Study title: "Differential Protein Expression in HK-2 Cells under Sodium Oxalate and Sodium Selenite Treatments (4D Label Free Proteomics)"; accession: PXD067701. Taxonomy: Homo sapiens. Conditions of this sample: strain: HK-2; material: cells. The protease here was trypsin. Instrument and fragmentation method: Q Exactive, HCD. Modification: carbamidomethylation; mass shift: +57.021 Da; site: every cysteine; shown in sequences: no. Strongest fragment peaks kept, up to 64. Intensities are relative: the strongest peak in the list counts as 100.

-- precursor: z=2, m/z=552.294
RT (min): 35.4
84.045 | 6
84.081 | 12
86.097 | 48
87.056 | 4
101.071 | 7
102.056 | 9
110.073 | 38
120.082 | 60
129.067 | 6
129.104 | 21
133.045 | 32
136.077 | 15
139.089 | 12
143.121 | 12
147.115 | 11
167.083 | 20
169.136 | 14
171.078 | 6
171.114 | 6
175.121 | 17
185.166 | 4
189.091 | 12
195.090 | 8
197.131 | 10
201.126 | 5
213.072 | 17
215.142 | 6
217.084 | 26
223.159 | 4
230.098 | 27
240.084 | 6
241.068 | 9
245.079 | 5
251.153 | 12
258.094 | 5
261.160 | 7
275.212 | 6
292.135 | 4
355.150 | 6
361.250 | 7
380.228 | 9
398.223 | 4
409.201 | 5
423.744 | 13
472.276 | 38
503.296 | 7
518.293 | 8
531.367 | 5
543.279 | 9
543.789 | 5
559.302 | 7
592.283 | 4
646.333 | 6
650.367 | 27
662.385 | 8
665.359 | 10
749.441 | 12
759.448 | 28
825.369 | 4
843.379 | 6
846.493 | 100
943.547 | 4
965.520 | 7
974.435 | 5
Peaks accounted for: 175.121: y1, 503.296: y4, 650.367: y5, 749.441: y6, 846.493: y7, 423.744: y7++, 943.547: y8, 472.276: y8++, 258.094: b2, 355.150: b3, 240.084: b2-H2O, 133.045: a1, 230.098: a2, 543.279: p-H2O++, 543.789: p-NH3++, 169.136: int(PV-CO), 197.131: int(PV), 215.142: int(TL), 86.097: immonium L/I, 87.056: immonium N, 120.082: immonium F
Best hit: CPPVFNTLR
Match confidence: secure, 99%
Modifications: only the fixed ones | Matched intensity: 51% | Backbone bonds with an ion: 6 of 8 | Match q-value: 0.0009 | Protein: N-alpha-acetyltransferase 15, NatA auxiliary subunit (NAA15, Q9BXJ9) | Position in protein: 322-330 | Organism: Homo sapiens | Cleavage: one end was not made by the enzyme